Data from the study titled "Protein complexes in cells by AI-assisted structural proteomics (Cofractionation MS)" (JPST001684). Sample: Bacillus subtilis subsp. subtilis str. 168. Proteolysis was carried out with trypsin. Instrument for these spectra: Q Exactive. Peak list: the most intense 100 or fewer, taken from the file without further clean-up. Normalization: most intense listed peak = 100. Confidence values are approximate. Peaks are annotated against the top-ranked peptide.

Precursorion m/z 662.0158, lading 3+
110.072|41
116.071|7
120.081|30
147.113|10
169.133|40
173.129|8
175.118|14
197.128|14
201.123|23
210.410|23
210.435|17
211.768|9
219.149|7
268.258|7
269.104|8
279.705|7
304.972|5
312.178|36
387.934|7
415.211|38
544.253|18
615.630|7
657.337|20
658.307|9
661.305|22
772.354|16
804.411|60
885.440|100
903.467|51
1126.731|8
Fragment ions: 110.07 = imm. H, 120.08 = imm. F, 147.11 = y1, 169.13 = internal PV-CO, 173.13 = a2, 197.13 = internal PV, 201.12 = b2, 269.10 = internal HM, 415.21 = y3, 544.25 = y4, 657.34 = y5, 804.41 = y6, 885.44 = b8, 903.47 = y7
Assignment: ISAIRDNDPVVFLEHMK 99%
PTMs: none | Elemental formula: C88H142N24O26S | Intensity explained: 70% | Backbone bonds with an ion: 8 of 16 | Protein match: Pyruvate dehydrogenase E1 component subunit beta (pdhB, P21882) | Protein's organism: Bacillus subtilis | Precursor neutral mass: 1983.026 Da